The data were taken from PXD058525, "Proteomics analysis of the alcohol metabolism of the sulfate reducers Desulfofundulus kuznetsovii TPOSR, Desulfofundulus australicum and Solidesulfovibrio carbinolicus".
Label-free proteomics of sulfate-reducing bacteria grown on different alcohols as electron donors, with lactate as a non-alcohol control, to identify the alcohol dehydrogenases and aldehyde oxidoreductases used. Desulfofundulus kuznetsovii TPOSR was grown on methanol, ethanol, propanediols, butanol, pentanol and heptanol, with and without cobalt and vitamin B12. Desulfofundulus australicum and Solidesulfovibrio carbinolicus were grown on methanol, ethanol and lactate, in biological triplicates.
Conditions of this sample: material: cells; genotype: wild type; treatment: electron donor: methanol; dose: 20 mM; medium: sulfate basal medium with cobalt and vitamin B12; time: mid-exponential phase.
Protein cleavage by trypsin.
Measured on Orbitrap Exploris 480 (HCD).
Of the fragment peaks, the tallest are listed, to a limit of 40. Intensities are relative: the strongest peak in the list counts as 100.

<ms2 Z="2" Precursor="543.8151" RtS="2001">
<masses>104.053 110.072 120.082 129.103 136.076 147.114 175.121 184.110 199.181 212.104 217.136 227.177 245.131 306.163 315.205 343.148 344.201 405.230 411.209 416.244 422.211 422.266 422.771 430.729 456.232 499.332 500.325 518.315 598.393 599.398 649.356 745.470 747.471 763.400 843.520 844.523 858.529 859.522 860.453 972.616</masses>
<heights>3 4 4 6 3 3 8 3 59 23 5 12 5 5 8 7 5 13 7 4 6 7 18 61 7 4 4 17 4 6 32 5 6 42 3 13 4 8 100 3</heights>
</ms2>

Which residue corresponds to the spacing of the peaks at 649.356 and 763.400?
With a residue mass of 114.043, asparagine (N) matches the gap of 114.044.

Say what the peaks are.
- 104.053: imm(M)
- 175.121: y1
- 184.110: int PN-CO
- 199.181: a2
- 212.104: int PN
- 227.177: b2
- 306.163: y2
- 343.148: int PNM
- 344.201: int MLV
- 405.230: y3
- 430.729: y7^2
- 456.232: int IPNM
- 518.315: y4
- 649.356: y5
- 763.400: y6
- 860.453: y7

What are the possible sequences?
1) LIPNMLVMR (prob. 0.99)

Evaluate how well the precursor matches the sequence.
Calculated m/z 543.8117 implies an error of +6.2 ppm.

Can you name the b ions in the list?
b2.

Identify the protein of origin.
Transketolase (tkt, A0A4P6HQN8, Solidesulfovibrio carbinolicus), residues 481 to 489.